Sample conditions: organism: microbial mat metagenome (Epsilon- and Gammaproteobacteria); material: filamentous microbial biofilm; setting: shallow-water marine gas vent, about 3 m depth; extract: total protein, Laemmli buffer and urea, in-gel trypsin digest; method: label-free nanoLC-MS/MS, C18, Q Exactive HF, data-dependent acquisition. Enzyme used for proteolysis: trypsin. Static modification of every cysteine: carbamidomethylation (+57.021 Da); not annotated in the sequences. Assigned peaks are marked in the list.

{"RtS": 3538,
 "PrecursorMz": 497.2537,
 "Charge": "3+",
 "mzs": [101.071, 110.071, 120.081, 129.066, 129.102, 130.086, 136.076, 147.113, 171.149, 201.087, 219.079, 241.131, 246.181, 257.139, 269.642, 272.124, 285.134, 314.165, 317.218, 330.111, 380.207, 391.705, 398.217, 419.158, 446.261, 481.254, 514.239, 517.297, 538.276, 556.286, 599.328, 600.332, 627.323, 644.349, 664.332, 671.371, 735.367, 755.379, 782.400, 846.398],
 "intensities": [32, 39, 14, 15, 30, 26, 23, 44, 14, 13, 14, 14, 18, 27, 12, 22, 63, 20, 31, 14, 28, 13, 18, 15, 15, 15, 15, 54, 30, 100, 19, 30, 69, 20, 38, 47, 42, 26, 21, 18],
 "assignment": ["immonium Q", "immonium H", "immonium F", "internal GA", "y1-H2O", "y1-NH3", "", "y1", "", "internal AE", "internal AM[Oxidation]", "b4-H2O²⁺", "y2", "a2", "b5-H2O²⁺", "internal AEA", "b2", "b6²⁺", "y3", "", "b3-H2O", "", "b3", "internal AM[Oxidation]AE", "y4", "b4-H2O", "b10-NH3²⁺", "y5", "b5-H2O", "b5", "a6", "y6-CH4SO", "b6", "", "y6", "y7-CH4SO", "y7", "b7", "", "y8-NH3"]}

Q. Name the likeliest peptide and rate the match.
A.
#1 HFITGAQAM[Oxidation]AEAVK, probability 99%

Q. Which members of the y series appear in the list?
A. y1, y2, y3, y4, y5, y6 and y7.